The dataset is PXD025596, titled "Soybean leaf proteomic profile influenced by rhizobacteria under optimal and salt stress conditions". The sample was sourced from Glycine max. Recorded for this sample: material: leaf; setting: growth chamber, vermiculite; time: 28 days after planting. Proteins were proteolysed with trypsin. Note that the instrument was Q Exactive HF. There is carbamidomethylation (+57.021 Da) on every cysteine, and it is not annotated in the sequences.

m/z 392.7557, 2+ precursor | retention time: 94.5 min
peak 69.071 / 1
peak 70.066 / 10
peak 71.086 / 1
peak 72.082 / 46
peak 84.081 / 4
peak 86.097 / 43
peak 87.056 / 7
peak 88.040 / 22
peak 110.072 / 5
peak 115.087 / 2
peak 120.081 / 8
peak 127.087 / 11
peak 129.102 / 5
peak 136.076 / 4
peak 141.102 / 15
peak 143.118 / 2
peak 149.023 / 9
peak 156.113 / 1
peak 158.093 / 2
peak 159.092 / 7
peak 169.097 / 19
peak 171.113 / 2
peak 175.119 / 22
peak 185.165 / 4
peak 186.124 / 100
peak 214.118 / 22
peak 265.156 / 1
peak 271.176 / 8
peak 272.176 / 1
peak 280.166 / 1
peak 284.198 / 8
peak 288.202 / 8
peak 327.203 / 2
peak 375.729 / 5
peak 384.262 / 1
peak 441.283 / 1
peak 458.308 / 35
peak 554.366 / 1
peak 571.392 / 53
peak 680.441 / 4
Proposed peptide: NVLGLLR
Probability: 0.90
Lower-ranked matches: none
PTMs: none
Molecular formula: C35H65N11O9
Error: +0.2 ppm
Explained intensity: 72%
Backbone bonds with an ion: 4 of 6
What each peak is: 175.12 [y1]; 288.20 [y2]; 458.31 [y4]; 571.39 [y5]; 214.12 [b2]; 327.20 [b3]; 158.09 [y1-NH3]; 271.18 [y2-NH3]; 384.26 [y3-NH3]; 441.28 [y4-NH3]; 554.37 [y5-NH3]; 87.06 [a1]; 186.12 [a2]; 143.12 [internal LG-CO]; 171.11 [internal LG]; 284.20 [internal LGL]; 72.08 [immonium V]; 86.10 [immonium L/I]